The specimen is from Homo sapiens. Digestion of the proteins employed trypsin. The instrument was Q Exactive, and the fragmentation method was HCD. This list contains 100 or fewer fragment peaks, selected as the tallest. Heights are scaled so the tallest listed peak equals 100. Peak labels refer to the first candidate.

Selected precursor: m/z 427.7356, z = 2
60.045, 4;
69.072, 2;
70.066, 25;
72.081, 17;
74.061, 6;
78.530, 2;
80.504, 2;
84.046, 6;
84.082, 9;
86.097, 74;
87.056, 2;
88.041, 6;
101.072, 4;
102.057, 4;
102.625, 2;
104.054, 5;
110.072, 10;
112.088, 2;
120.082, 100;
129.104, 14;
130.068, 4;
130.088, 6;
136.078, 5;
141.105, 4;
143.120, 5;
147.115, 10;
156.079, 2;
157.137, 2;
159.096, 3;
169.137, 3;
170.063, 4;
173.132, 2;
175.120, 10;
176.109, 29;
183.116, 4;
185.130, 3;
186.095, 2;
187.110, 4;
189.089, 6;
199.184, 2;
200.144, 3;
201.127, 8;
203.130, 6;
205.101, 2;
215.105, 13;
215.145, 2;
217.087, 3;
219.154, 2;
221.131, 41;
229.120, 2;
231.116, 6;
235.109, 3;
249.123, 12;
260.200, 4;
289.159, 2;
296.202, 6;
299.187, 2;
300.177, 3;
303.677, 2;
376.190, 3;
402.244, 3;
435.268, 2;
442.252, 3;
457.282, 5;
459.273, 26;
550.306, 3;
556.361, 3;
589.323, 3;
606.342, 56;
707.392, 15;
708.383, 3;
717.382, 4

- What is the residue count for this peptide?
  A total of 7 residues.

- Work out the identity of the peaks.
  * 74.061 = immonium T
* 86.097 = immonium L/I
* 87.056 = immonium N
* 112.088 = immonium R-NH3
* 120.082 = immonium F
* 175.120 = y(1)
* 221.131 = a(2)
* 231.116 = b(2)-H2O
* 249.123 = b(2)
* 289.159 = y(2)
* 303.677 = y(5)++
* 442.252 = y(4)-NH3
* 459.273 = y(4)
* 589.323 = y(5)-NH3
* 606.342 = y(5)
* 707.392 = y(6)

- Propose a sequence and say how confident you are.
    FTFLGNR (probable, 90%)